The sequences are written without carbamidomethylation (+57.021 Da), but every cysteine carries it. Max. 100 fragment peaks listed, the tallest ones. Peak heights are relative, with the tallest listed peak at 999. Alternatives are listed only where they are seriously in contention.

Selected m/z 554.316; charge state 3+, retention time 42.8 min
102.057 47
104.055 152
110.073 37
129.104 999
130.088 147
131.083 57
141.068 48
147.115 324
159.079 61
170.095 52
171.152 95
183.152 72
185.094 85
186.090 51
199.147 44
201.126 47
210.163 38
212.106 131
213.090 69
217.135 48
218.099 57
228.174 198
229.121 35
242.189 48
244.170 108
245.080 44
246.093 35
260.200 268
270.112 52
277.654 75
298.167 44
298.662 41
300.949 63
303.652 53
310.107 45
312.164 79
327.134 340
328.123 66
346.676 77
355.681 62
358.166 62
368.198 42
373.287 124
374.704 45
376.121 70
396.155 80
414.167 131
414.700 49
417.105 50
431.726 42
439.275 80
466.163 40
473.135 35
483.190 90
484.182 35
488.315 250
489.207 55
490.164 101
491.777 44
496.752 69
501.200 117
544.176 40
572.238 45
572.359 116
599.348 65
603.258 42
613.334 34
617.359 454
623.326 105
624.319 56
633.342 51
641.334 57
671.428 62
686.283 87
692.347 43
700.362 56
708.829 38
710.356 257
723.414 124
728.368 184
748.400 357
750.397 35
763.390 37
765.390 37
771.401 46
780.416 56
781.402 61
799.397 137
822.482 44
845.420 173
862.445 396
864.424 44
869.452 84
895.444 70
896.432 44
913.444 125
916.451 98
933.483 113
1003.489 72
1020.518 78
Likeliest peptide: no confident match

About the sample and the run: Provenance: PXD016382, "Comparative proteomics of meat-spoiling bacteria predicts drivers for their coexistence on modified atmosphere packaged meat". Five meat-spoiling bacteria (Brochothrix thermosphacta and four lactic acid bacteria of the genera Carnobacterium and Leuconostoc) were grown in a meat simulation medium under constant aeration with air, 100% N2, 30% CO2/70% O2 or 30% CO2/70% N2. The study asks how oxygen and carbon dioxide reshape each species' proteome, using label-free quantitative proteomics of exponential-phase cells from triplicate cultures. Sample details: material: bacterial cells; medium: meat simulation medium; time: exponential growth phase. Digest: trypsin. Which instrument and fragmentation? Q Exactive HF-X and HCD.